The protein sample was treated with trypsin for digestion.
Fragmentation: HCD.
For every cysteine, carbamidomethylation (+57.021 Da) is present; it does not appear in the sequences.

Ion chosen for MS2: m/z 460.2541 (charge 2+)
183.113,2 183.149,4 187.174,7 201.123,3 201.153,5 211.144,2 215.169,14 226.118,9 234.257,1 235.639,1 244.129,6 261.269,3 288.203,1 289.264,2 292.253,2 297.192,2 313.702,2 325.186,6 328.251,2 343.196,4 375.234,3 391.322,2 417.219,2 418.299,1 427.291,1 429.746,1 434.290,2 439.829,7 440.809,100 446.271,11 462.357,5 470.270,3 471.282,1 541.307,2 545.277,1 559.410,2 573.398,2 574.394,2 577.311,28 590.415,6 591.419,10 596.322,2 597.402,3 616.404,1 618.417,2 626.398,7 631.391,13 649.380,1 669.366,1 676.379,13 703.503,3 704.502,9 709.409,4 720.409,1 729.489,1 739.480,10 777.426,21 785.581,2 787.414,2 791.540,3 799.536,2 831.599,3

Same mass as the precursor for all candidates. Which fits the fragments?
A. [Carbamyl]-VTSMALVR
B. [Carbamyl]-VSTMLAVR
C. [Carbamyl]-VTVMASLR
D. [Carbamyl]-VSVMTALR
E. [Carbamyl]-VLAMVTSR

Answer: C, [Carbamyl]-VTVMASLR. b and y ions matched in the spectrum: 3 for A, 1 for B, 9 for C, 2 for D and 1 for E.

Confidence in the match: 99%
Ions assigned:
  288.203 y2
  375.234 y3
  446.271 y4
  577.311 y5
  676.379 y6
  777.426 y7
  244.129 b2
  343.196 b3
  545.277 b5
  226.118 b2-H2O
  325.186 b3-H2O